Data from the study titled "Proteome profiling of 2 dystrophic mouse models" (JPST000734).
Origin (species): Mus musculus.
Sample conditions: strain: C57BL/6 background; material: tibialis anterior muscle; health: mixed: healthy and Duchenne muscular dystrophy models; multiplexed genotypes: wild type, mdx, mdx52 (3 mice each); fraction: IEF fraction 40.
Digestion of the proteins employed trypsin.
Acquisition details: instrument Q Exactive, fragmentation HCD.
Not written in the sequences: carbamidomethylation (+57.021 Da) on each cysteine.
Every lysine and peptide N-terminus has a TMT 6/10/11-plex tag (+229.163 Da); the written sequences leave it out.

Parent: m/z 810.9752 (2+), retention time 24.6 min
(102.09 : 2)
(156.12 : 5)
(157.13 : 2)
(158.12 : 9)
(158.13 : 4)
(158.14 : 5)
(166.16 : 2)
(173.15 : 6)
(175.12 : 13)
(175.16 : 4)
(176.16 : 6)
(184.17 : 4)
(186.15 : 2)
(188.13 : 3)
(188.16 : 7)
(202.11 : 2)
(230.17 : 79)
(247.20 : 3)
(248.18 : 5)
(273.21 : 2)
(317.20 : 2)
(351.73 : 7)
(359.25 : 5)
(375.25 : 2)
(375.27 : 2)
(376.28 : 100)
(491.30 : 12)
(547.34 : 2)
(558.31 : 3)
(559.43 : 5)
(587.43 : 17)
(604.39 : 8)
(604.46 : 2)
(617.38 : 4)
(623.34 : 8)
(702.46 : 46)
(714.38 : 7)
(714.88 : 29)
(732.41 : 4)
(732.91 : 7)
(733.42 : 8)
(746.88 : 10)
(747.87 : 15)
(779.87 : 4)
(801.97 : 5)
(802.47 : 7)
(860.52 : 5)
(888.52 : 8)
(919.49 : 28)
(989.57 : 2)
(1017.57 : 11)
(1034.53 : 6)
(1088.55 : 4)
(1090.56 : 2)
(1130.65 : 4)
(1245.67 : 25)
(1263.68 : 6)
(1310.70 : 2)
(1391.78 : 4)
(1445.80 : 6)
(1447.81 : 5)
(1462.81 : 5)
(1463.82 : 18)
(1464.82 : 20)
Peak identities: {"230.17": "tag ion", "359.25": "y1-NH3", "376.28": "y1", "491.30": "y2", "559.43": "a1", "587.43": "b1", "604.39": "y3", "623.34": "b7++", "702.46": "b2", "733.42": "y4", "801.97": "precursor-H2O++", "802.47": "precursor-NH3++", "860.52": "a4", "888.52": "b4", "919.49": "y6", "989.57": "a5", "1017.57": "b5", "1034.53": "y7", "1130.65": "b6", "1245.67": "b7"}
Putative peptide: KDGEEIDK [confident, 99%]
Monoisotopic mass: 1619.9339 Da; Error: +1.2 ppm; Bonds covered: 6 of 7; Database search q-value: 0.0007; Species: Mus musculus